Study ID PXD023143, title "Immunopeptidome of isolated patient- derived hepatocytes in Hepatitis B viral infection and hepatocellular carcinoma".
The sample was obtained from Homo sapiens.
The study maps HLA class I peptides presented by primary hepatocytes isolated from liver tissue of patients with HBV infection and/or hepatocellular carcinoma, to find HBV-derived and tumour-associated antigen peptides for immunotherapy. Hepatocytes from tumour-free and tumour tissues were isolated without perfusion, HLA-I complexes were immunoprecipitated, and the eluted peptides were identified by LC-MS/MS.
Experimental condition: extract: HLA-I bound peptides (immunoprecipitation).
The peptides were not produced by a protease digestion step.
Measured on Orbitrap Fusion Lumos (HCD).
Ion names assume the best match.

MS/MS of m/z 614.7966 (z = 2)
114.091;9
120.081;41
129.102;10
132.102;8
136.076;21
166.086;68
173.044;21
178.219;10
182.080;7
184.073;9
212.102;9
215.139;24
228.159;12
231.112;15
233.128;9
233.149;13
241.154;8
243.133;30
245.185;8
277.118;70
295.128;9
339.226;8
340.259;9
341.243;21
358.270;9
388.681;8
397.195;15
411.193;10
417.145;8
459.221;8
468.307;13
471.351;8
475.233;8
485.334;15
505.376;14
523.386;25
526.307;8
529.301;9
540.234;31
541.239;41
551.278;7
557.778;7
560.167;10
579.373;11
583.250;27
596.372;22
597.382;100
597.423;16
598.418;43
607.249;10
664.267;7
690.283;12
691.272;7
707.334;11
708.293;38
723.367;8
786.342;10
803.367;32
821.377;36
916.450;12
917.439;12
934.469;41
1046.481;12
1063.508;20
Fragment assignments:
ion	m/z
y1 +F	166.09
y2 +E	295.13
y9 2+	557.78
b2 +NP	212.10
b5 +EEH	607.25
b6 +T	708.29
b7 +I	821.38
b7 2+	411.19
b8 +L	934.47
b9 +E	1063.51
y2-H2O	277.12
b6-H2O	690.28
b6-NH3	691.27
b7-H2O	803.37
b8-H2O	916.45
b8-NH3	917.44
b8-NH3 2+	459.22
b9-NH3	1046.48
internal-PEEHTI	707.33
imm(F)	120.08
Likeliest peptide: NPEEHTILEF
Confidence in the match: very strong
Matched intensity: 39% | Cleavages seen: 7 of 9 | Protein: UDP-glucuronic acid decarboxylase 1 (UXS1, Q8NBZ7) | Location: 325-334 | Measured neutral mass: 1227.579 Da